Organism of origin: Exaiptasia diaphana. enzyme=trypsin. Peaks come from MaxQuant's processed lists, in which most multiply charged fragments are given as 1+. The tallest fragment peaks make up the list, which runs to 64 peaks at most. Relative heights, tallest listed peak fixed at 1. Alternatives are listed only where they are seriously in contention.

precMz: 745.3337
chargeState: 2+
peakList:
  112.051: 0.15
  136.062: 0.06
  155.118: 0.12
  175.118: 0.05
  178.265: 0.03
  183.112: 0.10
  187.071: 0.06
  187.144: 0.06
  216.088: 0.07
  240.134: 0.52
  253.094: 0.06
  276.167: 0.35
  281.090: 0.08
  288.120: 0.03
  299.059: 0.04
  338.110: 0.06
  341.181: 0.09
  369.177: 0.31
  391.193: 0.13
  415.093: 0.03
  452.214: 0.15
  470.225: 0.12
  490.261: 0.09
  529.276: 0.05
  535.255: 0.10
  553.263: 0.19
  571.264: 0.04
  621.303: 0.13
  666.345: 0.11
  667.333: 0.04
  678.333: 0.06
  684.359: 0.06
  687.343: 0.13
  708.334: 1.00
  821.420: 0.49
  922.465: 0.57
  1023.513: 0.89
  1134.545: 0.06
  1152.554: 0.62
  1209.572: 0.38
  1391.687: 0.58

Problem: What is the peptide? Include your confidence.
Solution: S[Phospho]LGETTISMVDTR (prob. 99%)

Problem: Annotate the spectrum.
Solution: 708.334 -> y_6, 1023.513 -> y_9, 1152.554 -> y_10, 922.465 -> y_8, 240.134 -> b_3-H3PO4, 821.420 -> y_7, 1209.572 -> y_11, 276.167 -> y_2, 369.177 -> b_4-H3PO4, 391.193 -> y_3, 621.303 -> y_5, 470.225 -> b_5-H3PO4, 183.112 -> b_2-H3PO4, 490.261 -> y_4, 281.090 -> b_2, 684.359 -> b_7-H3PO4, 1134.545 -> y_10-H2O, 187.071 -> int(GE), 253.094 -> a_2, 338.110 -> b_3, 175.118 -> y_1, 288.120 -> int(GET)